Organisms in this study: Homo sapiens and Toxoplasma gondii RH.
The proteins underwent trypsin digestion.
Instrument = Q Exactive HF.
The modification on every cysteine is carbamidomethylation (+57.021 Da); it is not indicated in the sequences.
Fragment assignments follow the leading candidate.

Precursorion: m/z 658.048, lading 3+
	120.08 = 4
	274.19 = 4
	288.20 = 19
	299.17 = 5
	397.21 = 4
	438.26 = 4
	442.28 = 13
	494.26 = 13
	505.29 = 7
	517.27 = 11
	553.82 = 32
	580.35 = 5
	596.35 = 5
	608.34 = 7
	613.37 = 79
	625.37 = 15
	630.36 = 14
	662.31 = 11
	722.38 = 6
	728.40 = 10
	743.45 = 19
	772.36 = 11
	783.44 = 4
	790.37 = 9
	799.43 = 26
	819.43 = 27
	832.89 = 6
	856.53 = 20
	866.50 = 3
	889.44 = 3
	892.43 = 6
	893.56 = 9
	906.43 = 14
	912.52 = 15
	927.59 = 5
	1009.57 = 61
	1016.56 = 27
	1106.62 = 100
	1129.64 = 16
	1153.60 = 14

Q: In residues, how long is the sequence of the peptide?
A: Residues: 19.

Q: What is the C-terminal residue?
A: R = arginine.

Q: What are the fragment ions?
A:
288.20	y2+ +LR
613.37	y5+ +PLD
728.40	y6+ +D
799.43	y7+ +A
912.52	y8+ +L
1009.57	y9+ +P
505.29	y9++
1106.62	y10+ +P
553.82	y10++
299.17	b3+ +LGQ
625.37	b7+
608.34	b7-NH3+
397.21	internal PLAD
494.26	internal PPLAD

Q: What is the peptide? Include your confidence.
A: LGQLAAALQPPLADPLDLR
How sure: very strong
Alternatives: none

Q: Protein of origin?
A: Uncharacterized protein (BN1205_103255, A0A0F7USK3, Toxoplasma gondii), residues 86 to 104.

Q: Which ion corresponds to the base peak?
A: The ion observed at m/z 1106.62 is y10+. It represents the last 10 residues (PPLADPLDLR), charge 1+.